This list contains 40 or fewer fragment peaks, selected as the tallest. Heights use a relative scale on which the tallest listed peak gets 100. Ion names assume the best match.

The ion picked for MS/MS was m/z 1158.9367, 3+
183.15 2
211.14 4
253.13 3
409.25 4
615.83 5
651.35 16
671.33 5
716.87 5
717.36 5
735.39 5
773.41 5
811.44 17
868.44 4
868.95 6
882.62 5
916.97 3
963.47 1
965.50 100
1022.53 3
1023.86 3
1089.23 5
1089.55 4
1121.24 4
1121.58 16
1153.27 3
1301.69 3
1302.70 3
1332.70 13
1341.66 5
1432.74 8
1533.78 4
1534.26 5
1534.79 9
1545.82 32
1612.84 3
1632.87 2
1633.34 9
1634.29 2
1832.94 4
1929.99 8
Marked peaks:
- y_2+ +PH, 253.13
- y_13+, 1341.66
- y_13++, 671.33
- y_17++, 868.44
- y_18+ +P, 1832.94
- y_18++, 916.97
- y_19+ +P, 1929.99
- y_19++, 965.50
- y_27++, 1332.70
- y_31++, 1533.78
- y_34+++ +PPT, 1121.24
- b_2+ +IP, 211.14
- b_4+ +PT, 409.25
- b_8+, 811.44
- b_14+, 1301.69
- b_15+ +M, 1432.74
- b_16+ +I, 1545.82
- a_2+, 183.15
- y_17++ M+1, 868.95
- b_14+ M+1, 1302.70
Putative peptide: IPPTPFSAPPPAGAMIPPPPSLPGPPRPGMMPAPH 0.90
Formula: C162H248N40O39S3
Monoisotopic mass: 3473.7815 Da
Precursor error: +2.0 ppm
Backbone bonds with an ion: 11 of 34
From protein: U1 small nuclear ribonucleoprotein C (SNRPC, P09234)
Observed mass: 3473.788 Da

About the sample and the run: The biological source of the sample is Homo sapiens. Fragmentation = HCD.